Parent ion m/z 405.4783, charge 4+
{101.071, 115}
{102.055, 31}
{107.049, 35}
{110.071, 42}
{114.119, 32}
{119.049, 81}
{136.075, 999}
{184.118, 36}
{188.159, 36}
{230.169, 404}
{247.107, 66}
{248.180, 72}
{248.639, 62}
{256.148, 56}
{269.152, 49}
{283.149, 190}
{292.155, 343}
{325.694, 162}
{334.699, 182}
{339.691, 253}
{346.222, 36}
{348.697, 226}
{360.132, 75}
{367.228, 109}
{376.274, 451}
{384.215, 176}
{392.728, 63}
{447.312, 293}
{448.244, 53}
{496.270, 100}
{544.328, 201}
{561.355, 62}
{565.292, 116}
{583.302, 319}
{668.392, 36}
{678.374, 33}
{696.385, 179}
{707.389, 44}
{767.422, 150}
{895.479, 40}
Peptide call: [TMT6plex]-HESLAQYNAK[TMT6plex] 0.99
Chemical formula: C66[13C]8H117N17[15N]2O21
Mass error: -2.4 ppm
Source protein: Phosphatidylinositol 3-kinase regulatory subunit beta (Pik3r2, O08908)
Position in protein: 401-410
Protein's organism: Mus musculus
Residues the ladder does not order: none
Labelled peaks: Q immonium (101.071), E immonium (102.055), H immonium (110.071), Y immonium (136.075), b1(2+) (184.118), whole tag (230.169), b2(2+) (248.639), b3-H2O(2+) (283.149), b3(2+) (292.155), b4-H2O(2+) (339.691), b4(2+) (348.697), b1 (367.228), y1 (376.274), b5(2+) (384.215), y2 (447.312), b6(2+) (448.244), b2 (496.270), y3-NH3 (544.328), y3 (561.355), b3-H2O (565.292), b3 (583.302), a4 (668.392), b4-H2O (678.374), b4 (696.385), y4-NH3 (707.389), b5 (767.422), b6 (895.479)

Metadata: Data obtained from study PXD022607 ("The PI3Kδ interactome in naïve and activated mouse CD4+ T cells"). The biological material was derived from Mus musculus. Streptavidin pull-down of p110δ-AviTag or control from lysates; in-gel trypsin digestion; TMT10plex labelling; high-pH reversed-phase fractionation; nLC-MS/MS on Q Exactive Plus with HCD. The sample: material: CD4+ T cell blasts; extract: streptavidin affinity purification; mixed: p110δ-AviTag vs control pull-down, unstimulated vs TCR-stimulated. Protein digestion was performed with trypsin. Instrument = Q Exactive Plus; fragmentation = HCD.